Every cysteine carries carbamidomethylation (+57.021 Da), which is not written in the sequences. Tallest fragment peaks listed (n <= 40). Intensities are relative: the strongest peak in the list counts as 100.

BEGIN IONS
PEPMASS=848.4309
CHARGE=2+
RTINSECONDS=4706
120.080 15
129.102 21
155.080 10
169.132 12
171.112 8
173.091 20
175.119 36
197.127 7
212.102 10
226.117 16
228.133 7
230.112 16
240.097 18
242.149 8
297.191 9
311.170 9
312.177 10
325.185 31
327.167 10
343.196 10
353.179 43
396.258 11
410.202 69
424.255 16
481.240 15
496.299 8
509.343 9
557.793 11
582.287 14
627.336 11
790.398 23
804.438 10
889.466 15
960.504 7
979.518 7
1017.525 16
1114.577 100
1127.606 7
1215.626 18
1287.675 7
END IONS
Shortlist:
1. [Gln->pyro-Glu]-QQLGATPGAVYMALHR: 99%
Modified residues: cyclisation to pyroglutamate on the N-terminus; Chemical formula: C75H118N22O21S; Theoretical neutral mass: 1694.8563 Da; Bond coverage: 13 of 15; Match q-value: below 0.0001; Protein match: Uncharacterized protein (NITMOv2_3123, A0A0K2GFZ0); Location: 31-46; Neutral mass: 1694.847 Da
Ion assignments: 175.119 = y(1); 312.177 = y(2); 496.299 = y(4); 627.336 = y(5); 790.398 = y(6); 889.466 = y(7); 960.504 = y(8); 1017.525 = y(9); 1114.577 = y(10); 557.793 = y(10)++; 1215.626 = y(11); 240.097 = b(2); 353.179 = b(3); 410.202 = b(4); 481.240 = b(5); 582.287 = b(6); 212.102 = a(2); 325.185 = a(3); 155.080 = int PG; 171.112 = int LG; 173.091 = int AT; 226.117 = int PGA; 228.133 = int GAV; 230.112 = int GAT; 242.149 = int QL; 327.167 = int GATP; 343.196 = int LGAT

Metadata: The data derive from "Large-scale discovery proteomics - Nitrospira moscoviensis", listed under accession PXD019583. The material is from Nitrospira moscoviensis. Sample conditions: run type: fraction series; strain: M-1; genome: NZ_CP011801.1; material: cells; medium: NOB mineral salts medium with nitrite; setting: membrane bioreactor, steady state; extract: soluble protein fraction, high pH reversed-phase fractionated; fraction: high pH fraction 6. The proteins underwent trypsin digestion. MS used: Q Exactive.